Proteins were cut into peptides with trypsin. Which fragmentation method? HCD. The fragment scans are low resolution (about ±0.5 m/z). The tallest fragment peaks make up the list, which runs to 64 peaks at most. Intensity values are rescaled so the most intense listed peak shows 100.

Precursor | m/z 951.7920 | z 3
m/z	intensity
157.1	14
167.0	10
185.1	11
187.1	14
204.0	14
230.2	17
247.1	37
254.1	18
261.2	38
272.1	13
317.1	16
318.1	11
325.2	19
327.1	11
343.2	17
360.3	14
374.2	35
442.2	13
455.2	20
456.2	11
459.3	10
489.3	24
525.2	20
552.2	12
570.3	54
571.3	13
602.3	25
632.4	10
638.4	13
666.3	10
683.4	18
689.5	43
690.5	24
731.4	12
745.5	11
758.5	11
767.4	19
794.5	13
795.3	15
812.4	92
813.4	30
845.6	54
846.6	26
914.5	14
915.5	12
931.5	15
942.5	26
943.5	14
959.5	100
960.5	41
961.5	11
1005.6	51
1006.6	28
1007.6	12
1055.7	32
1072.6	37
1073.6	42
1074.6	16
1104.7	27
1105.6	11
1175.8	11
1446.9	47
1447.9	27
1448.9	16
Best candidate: (cam)-GPDQDIEFIYTAPSSAVC(cam)GVSLDIGGK (prob. 55%) or GPD(cam)QDIEFIYTAPSSAVC(cam)GVSLDIGGK (prob. 15%)
The doubt is over which residue is modified.
Fragment ions (first sequence): 261.2 [y3] | 327.1 [b3] | 374.2 [y4] | 455.2 [b4] | 489.3 [y5] | 570.3 [b5] | 571.3 [b5 isotope] | 602.3 [y6] | 666.3 [b6-NH3] | 683.4 [b6] | 689.5 [y7] | 690.5 [y7 isotope] | 794.5 [b7-H2O] | 795.3 [b7-NH3] | 812.4 [b7] | 813.4 [b7 isotope] | 845.6 [y9] | 846.6 [y9 isotope] | 942.5 [b8-NH3] | 943.5 [b8-NH3 isotope] | 959.5 [b8] | 960.5 [b8 isotope] | 1005.6 [y10] | 1006.6 [y10 isotope] | 1072.6 [b9] | 1104.7 [y11] | 1105.6 [y11 isotope] | 1175.8 [y12] | 1446.9 [y15] | 1447.9 [y15 isotope]